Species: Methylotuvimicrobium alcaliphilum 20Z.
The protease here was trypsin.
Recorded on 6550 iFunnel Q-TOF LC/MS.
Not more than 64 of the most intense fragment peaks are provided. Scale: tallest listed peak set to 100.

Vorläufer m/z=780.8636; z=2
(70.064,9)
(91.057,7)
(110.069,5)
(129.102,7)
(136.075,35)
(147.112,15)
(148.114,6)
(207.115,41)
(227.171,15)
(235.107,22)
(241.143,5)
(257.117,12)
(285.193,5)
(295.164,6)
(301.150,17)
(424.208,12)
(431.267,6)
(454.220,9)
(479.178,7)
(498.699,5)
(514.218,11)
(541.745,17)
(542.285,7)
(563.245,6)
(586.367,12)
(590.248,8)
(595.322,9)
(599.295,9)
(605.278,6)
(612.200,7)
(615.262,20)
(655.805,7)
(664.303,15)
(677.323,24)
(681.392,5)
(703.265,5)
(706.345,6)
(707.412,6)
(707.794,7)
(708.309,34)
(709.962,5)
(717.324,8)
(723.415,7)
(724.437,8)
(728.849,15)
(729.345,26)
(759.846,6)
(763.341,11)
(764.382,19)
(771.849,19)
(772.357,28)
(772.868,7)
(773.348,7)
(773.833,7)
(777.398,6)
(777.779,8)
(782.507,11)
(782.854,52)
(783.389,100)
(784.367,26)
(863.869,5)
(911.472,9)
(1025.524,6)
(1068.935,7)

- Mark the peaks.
  * 147.11 = y1
* 586.37 = y5
* 723.42 = y6
* 911.47 = y8
* 1025.52 = y9
* 599.30 = y11^2
* 235.11 = b2
* 479.18 = b4
* 129.10 = y1-H2O
* 207.12 = a2
* 771.85 = p-H2O^2
* 772.36 = p-NH3^2
* 70.06 = P immonium
* 110.07 = H immonium
* 136.08 = Y immonium

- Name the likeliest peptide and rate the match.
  {"AYEDGNMGHRPSVK": "very strong"}